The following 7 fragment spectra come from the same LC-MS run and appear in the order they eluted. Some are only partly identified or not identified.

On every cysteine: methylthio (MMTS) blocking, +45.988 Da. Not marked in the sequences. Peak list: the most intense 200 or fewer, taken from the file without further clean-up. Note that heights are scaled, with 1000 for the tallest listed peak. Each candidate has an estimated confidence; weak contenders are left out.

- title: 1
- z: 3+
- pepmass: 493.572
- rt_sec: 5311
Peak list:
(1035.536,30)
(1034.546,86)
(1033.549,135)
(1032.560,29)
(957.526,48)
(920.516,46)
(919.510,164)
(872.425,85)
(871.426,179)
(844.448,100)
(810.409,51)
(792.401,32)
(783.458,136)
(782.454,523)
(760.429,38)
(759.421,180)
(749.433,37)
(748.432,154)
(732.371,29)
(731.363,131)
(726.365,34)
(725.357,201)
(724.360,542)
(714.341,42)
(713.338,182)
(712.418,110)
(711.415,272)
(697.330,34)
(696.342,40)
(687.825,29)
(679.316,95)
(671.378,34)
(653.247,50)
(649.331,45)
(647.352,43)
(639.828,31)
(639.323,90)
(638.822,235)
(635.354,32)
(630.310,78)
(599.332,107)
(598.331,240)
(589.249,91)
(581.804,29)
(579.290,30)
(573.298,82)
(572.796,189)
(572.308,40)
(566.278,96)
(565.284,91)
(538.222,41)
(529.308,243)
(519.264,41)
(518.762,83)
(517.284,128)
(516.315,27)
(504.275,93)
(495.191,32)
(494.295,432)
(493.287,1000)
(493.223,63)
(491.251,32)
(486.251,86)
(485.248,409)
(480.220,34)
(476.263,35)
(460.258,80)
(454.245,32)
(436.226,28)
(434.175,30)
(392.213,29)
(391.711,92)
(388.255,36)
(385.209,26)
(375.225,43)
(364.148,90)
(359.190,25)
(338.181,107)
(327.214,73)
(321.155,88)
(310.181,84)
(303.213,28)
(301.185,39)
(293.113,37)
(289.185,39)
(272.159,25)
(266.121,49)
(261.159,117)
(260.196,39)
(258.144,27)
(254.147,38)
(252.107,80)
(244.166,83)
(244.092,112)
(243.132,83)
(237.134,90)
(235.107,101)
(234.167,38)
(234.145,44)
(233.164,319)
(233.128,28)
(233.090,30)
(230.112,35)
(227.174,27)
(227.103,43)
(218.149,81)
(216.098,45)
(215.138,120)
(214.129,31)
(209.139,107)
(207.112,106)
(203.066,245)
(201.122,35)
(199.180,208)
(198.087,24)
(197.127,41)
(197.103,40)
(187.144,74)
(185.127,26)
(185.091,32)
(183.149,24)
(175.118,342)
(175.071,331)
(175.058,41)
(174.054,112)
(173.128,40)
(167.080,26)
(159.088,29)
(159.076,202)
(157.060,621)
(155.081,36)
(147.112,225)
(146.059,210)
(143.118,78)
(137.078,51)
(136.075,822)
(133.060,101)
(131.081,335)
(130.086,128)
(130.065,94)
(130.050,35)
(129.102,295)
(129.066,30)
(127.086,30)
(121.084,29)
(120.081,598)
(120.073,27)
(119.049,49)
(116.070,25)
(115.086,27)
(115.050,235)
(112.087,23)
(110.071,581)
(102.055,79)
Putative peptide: SDN[Deamidated]QNHALIFYR
Posterior probability: 0.80
Other possibilities: SDNQ[Deamidated]NHALIFYR - 0.15
Fragment annotation (best match): 175.118 (y1) | 338.181 (y2) | 485.248 (y3) | 243.132 (y3 2+) | 598.331 (y4) | 711.415 (y5) | 782.454 (y6) | 919.510 (y7) | 460.258 (y7 2+) | 1033.549 (y8) | 517.284 (y8 2+) | 638.822 (y10 2+) | 696.342 (y11 2+) | 203.066 (b2) | 321.155 (y2-NH3) | 572.796 (y9-NH3 2+) | 630.310 (y10-NH3 2+) | 687.825 (y11-NH3 2+) | 175.071 (a2) | 185.127 (internal AL) | 199.180 (internal LI-CO) | 216.098 (internal N[Deamidated]Q-CO) | 227.174 (internal LI) | 233.164 (internal IF-CO) | 244.092 (internal N[Deamidated]Q) | 252.107 (internal NH) | 261.159 (internal IF) | 436.226 (internal NHAL) | 495.191 (internal N[Deamidated]QNH) | 110.071 (imm H) | 112.087 (imm R-NH3) | 120.081 (imm F) | 136.075 (imm Y) | 121.084 (imm F iso1) | 137.078 (imm Y iso1) | 234.167 (internal IF-CO iso1) | 486.251 (y3 iso1) | 573.298 (y9-NH3 2+ iso1) | 599.332 (y4 iso1) | 639.323 (y10 2+ iso1) | 639.828 (y10 2+ iso2) | 712.418 (y5 iso1) | 783.458 (y6 iso1) | 920.516 (y7 iso1) | 1034.546 (y8 iso1)

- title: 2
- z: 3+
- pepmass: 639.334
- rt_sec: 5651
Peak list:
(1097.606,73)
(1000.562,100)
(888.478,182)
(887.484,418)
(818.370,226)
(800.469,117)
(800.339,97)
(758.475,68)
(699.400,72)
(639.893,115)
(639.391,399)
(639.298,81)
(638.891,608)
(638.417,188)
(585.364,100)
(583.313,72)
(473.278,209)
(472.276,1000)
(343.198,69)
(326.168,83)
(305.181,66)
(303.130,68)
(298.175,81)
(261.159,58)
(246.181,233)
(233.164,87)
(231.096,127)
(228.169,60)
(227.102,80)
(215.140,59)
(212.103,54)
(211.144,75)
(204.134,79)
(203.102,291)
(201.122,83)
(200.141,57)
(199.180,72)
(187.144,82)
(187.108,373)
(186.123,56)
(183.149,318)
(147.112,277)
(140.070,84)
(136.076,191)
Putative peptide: VKDAMN[Deamidated]GTPLSTNIPEVK with an M+1 precursor
Posterior probability: 0.90
Other possibilities: none close
Formula: C82H139N21O29S; Calculated mass: 1913.9768 Da; From protein: Mitochondrial inner membrane i-AAA protease supercomplex subunit MGR1 (MGR1, P25573); Protein positions: 211-228; Organism: Saccharomyces cerevisiae
Fragment annotation: 147.112 (y1) | 246.181 (y2) | 472.276 (y4) | 585.364 (y5) | 699.400 (y6) | 887.484 (y8) | 1000.562 (y9) | 1097.606 (y10) | 228.169 (b2) | 343.198 (b3) | 818.370 (b8) | 211.144 (b2-NH3) | 326.168 (b3-NH3) | 201.122 (internal LS) | 227.102 (internal PE) | 298.175 (internal PLS) | 303.130 (internal STN) | 473.278 (y4 iso1)

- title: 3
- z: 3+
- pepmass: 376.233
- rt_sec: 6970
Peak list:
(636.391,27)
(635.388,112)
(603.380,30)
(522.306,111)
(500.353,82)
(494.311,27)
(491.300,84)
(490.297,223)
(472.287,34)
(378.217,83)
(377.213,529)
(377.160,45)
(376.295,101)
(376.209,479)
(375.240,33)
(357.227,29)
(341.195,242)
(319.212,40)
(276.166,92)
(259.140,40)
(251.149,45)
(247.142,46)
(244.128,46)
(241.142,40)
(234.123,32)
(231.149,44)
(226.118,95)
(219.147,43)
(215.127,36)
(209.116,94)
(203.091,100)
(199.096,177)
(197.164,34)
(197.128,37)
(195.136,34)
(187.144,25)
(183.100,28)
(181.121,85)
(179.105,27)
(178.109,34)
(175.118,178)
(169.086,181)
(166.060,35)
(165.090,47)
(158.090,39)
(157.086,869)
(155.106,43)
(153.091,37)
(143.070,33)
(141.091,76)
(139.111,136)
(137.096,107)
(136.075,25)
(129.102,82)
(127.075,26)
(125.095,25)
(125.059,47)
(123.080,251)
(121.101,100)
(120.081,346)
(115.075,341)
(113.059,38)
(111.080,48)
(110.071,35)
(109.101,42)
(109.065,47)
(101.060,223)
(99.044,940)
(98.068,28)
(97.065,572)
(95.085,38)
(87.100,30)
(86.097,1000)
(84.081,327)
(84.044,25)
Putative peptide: KFVFLLTTR with an M+2 precursor
Posterior probability: 0.65
Other possibilities: something else - 0.35
Fragment annotation: 175.118 (y1) | 490.297 (y4) | 603.380 (y5) | 522.306 (b4) | 635.388 (b5) | 472.287 (y4-H2O) | 259.140 (b2-NH3) | 357.227 (b3-H2O) | 494.311 (a4) | 84.081 (imm K-NH3) | 86.097 (imm L/I) | 120.081 (imm F) | 87.100 (imm L/I iso1) | 491.300 (y4 iso1) | 636.391 (b5 iso1)

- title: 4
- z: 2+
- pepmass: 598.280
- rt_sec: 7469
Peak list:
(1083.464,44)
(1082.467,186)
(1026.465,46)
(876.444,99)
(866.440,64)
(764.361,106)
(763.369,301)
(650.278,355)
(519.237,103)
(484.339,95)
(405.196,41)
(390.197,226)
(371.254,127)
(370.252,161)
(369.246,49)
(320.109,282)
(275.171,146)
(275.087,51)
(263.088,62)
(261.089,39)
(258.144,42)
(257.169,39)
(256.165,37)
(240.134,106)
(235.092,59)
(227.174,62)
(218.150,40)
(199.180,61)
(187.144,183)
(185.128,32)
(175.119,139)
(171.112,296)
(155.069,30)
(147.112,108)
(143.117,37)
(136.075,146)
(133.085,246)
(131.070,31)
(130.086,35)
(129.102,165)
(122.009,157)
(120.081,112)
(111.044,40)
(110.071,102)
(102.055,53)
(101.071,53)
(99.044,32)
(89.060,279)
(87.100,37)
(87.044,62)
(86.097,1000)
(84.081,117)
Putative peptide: IGCLLMEN[Deamidated]GAK
Posterior probability: 0.99
Other possibilities: none close
Formula: C49H86N12O16S3; Calculated mass: 1194.5447 Da; From protein: Peroxisomal targeting signal receptor (PEX5, P35056); Protein positions: 318-328; Organism: Saccharomyces cerevisiae
Fragment annotation: 147.112 (y1) | 218.150 (y2) | 275.171 (y3) | 390.197 (y4) | 519.237 (y5) | 650.278 (y6) | 763.369 (y7) | 876.444 (y8) | 1082.467 (y10) | 171.112 (b2) | 320.109 (b3) | 129.102 (y1-H2O) | 130.086 (y1-NH3) | 258.144 (y3-NH3) | 143.117 (a2) | 199.180 (internal LL-CO) | 227.174 (internal LL) | 235.092 (internal CL-CO) | 261.089 (internal ME) | 263.088 (internal CL) | 84.081 (imm K-NH3) | 86.097 (imm L/I) | 102.055 (imm E) | 87.100 (imm L/I iso1) | 1083.464 (y10 iso1)

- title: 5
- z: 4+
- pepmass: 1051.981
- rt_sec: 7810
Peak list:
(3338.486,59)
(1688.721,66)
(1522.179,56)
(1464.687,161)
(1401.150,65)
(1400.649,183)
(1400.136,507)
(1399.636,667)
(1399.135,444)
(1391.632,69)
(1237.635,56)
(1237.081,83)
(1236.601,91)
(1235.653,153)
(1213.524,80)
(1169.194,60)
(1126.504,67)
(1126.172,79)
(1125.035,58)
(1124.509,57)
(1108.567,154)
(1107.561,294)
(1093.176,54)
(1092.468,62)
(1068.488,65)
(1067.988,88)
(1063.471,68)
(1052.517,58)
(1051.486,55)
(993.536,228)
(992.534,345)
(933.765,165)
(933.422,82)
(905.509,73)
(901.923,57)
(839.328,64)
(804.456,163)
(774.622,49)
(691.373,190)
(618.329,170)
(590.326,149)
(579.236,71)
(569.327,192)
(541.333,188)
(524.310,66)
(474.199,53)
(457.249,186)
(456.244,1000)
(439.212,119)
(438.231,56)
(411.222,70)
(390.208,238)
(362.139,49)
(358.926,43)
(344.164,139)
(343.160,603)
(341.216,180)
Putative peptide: LLNDIMETSFNEPNDSHINSMSSYN[Deamidated]DKDSTLTSISQR
Posterior probability: 0.35
Other possibilities: LLNDIMETSFNEPNDSHINSMSSYNDKDSTLTSISQR with an M+1 precursor - 0.35; LLNDIMETSFN[Deamidated]EPNDSHINSMSSYNDKDSTLTSISQR - 0.15
From protein: Uncharacterized membrane protein TOS7 (TOS7, Q08157); Protein positions: 376-412; Organism: Saccharomyces cerevisiae
Fragment annotation (best match): 390.208 (y3) | 590.326 (y5) | 691.373 (y6) | 804.456 (y7) | 905.509 (y8) | 992.534 (y9) | 1107.561 (y10) | 1235.653 (y11) | 618.329 (y11 2+) | 901.923 (y16 2+) | 1067.988 (y19 2+) | 1124.509 (y20 2+) | 933.422 (y25 3+) | 1063.471 (y28 3+) | 1092.468 (y29 3+) | 1688.721 (y30 2+) | 1126.172 (y30 3+) | 1169.194 (y31 3+) | 341.216 (b3) | 456.244 (b4) | 569.327 (b5) | 438.231 (b4-H2O) | 439.212 (b4-NH3) | 541.333 (a5) | 343.160 (internal LND) | 362.139 (internal MET) | 474.199 (internal NDIM) | 344.164 (internal LND iso1) | 457.249 (b4 iso1) | 933.765 (y25 3+ iso1) | 993.536 (y9 iso1) | 1068.488 (y19 2+ iso1) | 1108.567 (y10 iso1) | 1126.504 (y30 3+ iso1)

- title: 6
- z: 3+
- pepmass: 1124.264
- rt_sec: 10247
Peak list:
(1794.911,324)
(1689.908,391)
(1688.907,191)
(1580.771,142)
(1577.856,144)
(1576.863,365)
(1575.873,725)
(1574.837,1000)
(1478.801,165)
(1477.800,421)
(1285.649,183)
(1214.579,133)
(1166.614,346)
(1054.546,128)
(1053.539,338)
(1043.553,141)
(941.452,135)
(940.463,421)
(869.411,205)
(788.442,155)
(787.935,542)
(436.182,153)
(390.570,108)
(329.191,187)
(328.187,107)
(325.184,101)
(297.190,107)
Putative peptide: SKVPQEFQVQNPNIANPPTLLLAFSEMLSR with an M+2 precursor
Posterior probability: 0.90
Other possibilities: none close
Formula: C151H242N40O45S; Calculated mass: 3367.7598 Da; From protein: Mannosyl-oligosaccharide glucosidase (CWH41, P53008); Protein positions: 471-500; Organism: Saccharomyces cerevisiae
Fragment annotation: 869.411 (y7) | 940.463 (y8) | 1053.539 (y9) | 1166.614 (y10) | 1477.800 (y13) | 1574.837 (y14) | 787.935 (y14 2+) | 1688.907 (y15) | 1043.553 (b9) | 1285.649 (b11) | 1794.911 (b16) | 297.190 (b3-H2O) | 788.442 (y14 2+ iso1) | 1054.546 (y9 iso1) | 1478.801 (y13 iso1) | 1689.908 (y15 iso1)

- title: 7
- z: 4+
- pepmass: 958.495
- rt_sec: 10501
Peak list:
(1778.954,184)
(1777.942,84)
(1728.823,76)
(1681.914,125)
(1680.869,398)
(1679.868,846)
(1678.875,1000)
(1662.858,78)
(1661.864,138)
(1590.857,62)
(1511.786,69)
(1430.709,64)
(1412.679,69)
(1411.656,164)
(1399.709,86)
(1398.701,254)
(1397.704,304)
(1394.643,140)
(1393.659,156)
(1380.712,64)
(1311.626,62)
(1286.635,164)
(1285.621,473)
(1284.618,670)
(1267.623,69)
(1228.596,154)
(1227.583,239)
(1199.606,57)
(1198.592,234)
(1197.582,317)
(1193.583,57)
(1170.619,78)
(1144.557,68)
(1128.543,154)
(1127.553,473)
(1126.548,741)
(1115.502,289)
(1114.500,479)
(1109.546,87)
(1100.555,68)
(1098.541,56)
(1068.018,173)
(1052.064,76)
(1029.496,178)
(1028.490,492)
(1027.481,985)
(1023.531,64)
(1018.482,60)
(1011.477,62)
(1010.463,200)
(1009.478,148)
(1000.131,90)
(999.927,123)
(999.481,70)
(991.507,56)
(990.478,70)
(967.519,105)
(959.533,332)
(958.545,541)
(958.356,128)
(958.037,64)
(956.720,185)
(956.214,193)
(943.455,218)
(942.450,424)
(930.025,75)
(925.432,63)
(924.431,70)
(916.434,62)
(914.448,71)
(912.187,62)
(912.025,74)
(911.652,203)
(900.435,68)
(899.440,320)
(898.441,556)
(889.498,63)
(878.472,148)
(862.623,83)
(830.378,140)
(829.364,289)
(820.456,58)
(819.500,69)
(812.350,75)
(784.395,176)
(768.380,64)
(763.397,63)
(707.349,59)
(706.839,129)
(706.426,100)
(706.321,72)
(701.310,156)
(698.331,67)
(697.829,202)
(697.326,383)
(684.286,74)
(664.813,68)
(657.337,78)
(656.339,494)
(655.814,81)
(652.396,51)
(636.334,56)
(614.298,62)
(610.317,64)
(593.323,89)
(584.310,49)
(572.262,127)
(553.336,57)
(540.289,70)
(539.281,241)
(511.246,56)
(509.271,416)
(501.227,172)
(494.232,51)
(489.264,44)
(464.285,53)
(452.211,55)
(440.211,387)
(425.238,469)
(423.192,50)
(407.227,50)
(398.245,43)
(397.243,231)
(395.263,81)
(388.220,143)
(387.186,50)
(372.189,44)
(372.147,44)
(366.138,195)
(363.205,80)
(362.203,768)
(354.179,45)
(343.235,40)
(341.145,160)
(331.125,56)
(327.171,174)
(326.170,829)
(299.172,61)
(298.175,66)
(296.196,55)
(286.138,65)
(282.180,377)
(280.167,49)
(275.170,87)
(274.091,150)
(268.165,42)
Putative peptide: VASNEAEQLGDLTTLANPEVVPAIISAVENQFFSQK with an M+1 precursor
Posterior probability: 0.95
Other possibilities: none close
Formula: C169H269N43O58; Calculated mass: 3828.9422 Da; From protein: Acetyl-coenzyme A synthetase 2 (ACS2, P52910); Protein positions: 646-681; Organism: Saccharomyces cerevisiae
Fragment annotation: 275.170 (y2) | 362.203 (y3) | 509.271 (y4) | 656.339 (y5) | 784.395 (y6) | 898.441 (y7) | 1027.481 (y8) | 1126.548 (y9) | 1197.582 (y10) | 1284.618 (y11) | 1397.704 (y12) | 1678.875 (y15) | 1777.942 (y16) | 1052.064 (y19 2+) | 372.189 (b4) | 501.227 (b5) | 572.262 (b6) | 701.310 (b7) | 829.364 (b8) | 942.450 (b9) | 999.481 (b10) | 1114.500 (b11) | 1227.583 (b12) | 1009.478 (y8-H2O) | 1010.463 (y8-NH3) | 1661.864 (y15-NH3) | 1100.555 (y20-NH3 2+) | 354.179 (b4-H2O) | 684.286 (b7-NH3) | 812.350 (b8-NH3) | 924.431 (b9-H2O) | 1411.656 (b14-H2O) | 268.165 (internal VPA) | 282.180 (internal PAI) | 286.138 (internal LGD) | 296.196 (internal VVP) | 299.172 (internal QLG) | 326.170 (internal PEV) | 331.125 (internal SNE) | 341.145 (internal NPE) | 387.186 (internal GDLT) | 395.263 (internal PAII) | 425.238 (internal PEVV) | 440.211 (internal NPEV) | 553.336 (internal PAIISA) | 327.171 (internal PEV iso1) | 363.205 (y3 iso1) | 657.337 (y5 iso1) | 899.440 (y7 iso1) | 925.432 (b9-H2O iso1) | 943.455 (b9 iso1) | 1028.490 (y8 iso1) | 1029.496 (y8 iso2) | 1115.502 (b11 iso1) | 1127.553 (y9 iso1) | 1198.592 (y10 iso1) | 1199.606 (y10 iso2) | 1228.596 (b12 iso1) | 1285.621 (y11 iso1) | 1398.701 (y12 iso1) | 1399.709 (y12 iso2) | 1662.858 (y15-NH3 iso1) | 1679.868 (y15 iso1) | 1680.869 (y15 iso2) | 1778.954 (y16 iso1)

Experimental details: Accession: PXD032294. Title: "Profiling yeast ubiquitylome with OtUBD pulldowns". Organism of origin: Saccharomyces cerevisiae. The proteins had been digested by trypsin. The instrument used was Q Exactive.